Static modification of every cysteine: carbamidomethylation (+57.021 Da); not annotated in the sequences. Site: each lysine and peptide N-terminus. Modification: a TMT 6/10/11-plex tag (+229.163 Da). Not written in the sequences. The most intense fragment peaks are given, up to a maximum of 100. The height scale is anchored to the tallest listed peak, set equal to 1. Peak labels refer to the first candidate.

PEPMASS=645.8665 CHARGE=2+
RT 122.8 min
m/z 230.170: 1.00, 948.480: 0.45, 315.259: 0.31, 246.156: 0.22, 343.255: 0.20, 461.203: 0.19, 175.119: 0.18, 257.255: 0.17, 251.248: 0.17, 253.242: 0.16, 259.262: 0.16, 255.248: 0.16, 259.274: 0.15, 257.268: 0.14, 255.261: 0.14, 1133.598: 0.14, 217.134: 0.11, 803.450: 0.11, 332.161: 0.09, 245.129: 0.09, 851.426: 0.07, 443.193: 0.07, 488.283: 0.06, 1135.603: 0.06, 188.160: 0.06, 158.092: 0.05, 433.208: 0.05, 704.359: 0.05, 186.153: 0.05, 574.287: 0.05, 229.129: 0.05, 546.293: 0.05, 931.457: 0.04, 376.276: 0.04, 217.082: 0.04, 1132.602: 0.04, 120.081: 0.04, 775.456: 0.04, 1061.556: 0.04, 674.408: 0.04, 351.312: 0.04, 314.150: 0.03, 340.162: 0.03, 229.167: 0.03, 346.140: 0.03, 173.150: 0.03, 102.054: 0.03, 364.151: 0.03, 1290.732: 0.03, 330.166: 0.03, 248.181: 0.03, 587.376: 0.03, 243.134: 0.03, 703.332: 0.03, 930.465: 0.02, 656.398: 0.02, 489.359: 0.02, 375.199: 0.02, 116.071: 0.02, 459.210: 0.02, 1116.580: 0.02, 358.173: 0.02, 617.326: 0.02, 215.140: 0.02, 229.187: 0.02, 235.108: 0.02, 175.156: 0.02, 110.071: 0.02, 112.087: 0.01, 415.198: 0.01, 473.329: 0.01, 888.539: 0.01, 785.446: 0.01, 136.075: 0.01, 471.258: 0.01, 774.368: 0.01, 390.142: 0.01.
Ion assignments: [(102.054, "imm. E"), (112.087, "imm. R-NH3"), (120.081, "imm. F"), (158.092, "y1-NH3"), (175.119, "y1"), (229.129, "y2-NH3"), (230.170, "cleaved tag"), (246.156, "y2"), (314.150, "int PFS-H2O"), (315.259, "a1"), (330.166, "int SEI"), (332.161, "int PFS"), (343.255, "b1"), (346.140, "int FSE-H2O"), (358.173, "y3-NH3"), (364.151, "int FSE"), (375.199, "y3"), (459.210, "int SEIE"), (461.203, "int PFSE"), (471.258, "y4-NH3"), (488.283, "y4"), (574.287, "int PFSEI"), (587.376, "b3"), (617.326, "y5"), (656.398, "b4-H2O"), (674.408, "b4"), (703.332, "int PFSEIE"), (704.359, "y6"), (775.456, "a5"), (785.446, "b5-H2O"), (803.450, "b5"), (851.426, "y7"), (930.465, "y8-H2O"), (931.457, "y8-NH3"), (948.480, "y8"), (1290.732, "prec")]
Proposed sequence: IPFSEIEAR
Estimated confidence: 99%
Other contenders: none close
Elemental formula: C56[13C]4H96N13[15N]O17
Mass error: +0.2 ppm
Explained intensity: 60%
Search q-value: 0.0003
From protein: Cadherin EGF LAG seven-pass G-type receptor 1 (MGAL_10B058960, A0A8B6F1B6)
Residues: 3137-3145
Species: Mytilus galloprovincialis
Neutral mass: 1289.718 Da
Residues whose order the peaks leave open: none

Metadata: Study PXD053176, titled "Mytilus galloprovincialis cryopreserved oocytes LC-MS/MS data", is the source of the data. Biological source: Mytilus galloprovincialis. Experimental condition: material: oocytes; multiplexed conditions: seawater control, DMSO 1.5 M, ethylene glycol 1.5 M, each cryoprotectant with flash freezing or monitored slow freezing; fraction: 4. Proteins were digested with trypsin. Tandem mass spectra were obtained on LTQ Orbitrap Elite.